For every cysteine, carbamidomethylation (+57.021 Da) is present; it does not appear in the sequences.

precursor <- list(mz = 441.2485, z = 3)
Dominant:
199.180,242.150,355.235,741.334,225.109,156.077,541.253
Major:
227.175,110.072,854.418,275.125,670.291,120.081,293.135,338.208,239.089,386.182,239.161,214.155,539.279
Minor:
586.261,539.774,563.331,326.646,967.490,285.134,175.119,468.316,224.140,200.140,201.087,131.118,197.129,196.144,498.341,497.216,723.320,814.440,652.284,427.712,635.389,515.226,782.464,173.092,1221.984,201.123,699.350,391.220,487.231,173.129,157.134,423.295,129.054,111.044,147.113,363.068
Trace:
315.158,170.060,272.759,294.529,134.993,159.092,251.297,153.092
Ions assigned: 156.077 is y1 +H | 293.135 is y2 +H | 541.253 is y4 +TF | 670.291 is y5 +E | 741.334 is y6 +A | 854.418 is y7 +L | 427.712 is y7(2+) | 967.490 is y8 +L | 227.175 is b2 +IL | 355.235 is b3 +Q | 468.316 is b4 +L | 275.125 is y2-18 | 652.284 is y5-18 | 326.646 is y5-18(2+) | 723.320 is y6-18 | 539.279 is y9-18(2+) | 539.774 is y9-17(2+) | 338.208 is b3-17 | 199.180 is a2 | 173.092 is AE-28 internal | 201.087 is AE internal | 214.155 is LQ-28 internal | 242.150 is LQ internal | 285.134 is FH internal | 386.182 is TFH internal | 515.226 is ETFH internal | 110.072 is imm. H | 120.081 is imm. F
Best candidate: ILQLLAETFHH
Probability correct: 0.99
Calculated monoisotopic mass: 1320.7190 Da
Taxon: Homo sapiens
Order taken from the database: T8-F9

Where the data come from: Material from Homo sapiens was analysed. Method used for fragmentation: HCD.